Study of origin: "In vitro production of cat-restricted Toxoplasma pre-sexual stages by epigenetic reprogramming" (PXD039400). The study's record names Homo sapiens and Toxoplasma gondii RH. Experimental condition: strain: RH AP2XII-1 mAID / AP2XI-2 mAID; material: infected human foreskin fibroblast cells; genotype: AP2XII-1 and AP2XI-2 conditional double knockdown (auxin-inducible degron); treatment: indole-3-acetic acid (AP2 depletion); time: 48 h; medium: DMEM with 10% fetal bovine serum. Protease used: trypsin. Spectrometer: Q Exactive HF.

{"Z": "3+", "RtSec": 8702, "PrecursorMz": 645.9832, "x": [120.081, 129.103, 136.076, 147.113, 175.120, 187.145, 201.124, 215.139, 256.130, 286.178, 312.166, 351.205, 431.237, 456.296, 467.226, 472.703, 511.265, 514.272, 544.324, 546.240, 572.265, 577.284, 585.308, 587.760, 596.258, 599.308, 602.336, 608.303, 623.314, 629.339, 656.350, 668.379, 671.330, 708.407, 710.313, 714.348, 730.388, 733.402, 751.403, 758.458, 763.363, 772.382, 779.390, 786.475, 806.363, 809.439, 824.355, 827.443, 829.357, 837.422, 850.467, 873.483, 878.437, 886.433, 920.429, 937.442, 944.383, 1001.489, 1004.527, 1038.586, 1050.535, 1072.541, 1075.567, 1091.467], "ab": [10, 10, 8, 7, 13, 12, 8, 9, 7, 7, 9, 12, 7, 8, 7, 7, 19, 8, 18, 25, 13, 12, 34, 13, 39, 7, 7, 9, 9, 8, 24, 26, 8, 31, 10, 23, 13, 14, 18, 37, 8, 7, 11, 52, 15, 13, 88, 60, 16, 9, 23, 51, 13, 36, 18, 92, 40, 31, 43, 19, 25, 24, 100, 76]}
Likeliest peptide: VIDDEVSQIINDQYER, probability 99%
Error: +2.9 ppm; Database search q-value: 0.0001; From protein: AFG3 ATPase family protein (BN1205_046720, B9QFU9); Protein's organism: Toxoplasma gondii; Neutral mass: 1934.928 Da; Residues whose order the peaks leave open: V1-E5, S7-Q8, D12-Q13, Y14-E15
Peaks accounted for:
immonium Y	136.076
y1	175.120
y3	467.226
b5	572.265
y4-H2O	577.284
b6	671.330
y5	710.313
y6	824.355
b8	886.433
y7	937.442
y8	1050.535